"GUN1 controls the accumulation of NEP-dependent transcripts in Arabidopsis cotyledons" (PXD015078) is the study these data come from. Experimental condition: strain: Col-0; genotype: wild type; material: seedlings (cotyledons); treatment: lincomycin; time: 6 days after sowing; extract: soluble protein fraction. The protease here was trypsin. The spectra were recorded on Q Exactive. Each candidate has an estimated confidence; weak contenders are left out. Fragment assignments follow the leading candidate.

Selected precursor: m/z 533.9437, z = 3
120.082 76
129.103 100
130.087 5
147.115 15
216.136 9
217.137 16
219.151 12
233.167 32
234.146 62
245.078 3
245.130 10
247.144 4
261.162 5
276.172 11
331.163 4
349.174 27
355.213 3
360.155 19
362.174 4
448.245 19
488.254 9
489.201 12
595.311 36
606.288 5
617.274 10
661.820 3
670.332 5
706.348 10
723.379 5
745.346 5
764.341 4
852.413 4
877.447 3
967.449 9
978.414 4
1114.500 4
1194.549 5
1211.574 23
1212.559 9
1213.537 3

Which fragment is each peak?
y1-H2O+ 129.103
imm(F) 120.082
y2+ 234.146
y5+ 595.311
a2+ 233.167
y3+ 349.174
y10+ 1211.574
internal PFD 360.155
y4+ 448.245
internal PF-CO 217.137
y1+ 147.115
internal FV-CO 219.151
internal PFDE 489.201
internal FK 276.172
y6-NH3+ 706.348
internal PF 245.130
y8+ 967.449
internal KPFD 488.254
y2-H2O+ 216.136
y11++ 670.332
b2+ 261.162
y10-NH3+ 1194.549
y1-NH3+ 130.087
y10++ 606.288
y6+ 723.379
internal FVD 362.174
internal FV 247.144
y7+ 852.413
y9+ 1114.500
y3-H2O+ 331.163
y11-NH3++ 661.820
b7+ 877.447
internal DE 245.078

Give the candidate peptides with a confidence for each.
LFKPFDEQFVDSK (99%)

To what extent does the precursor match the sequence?
Expected m/z 533.9400; deviation +7.0 ppm.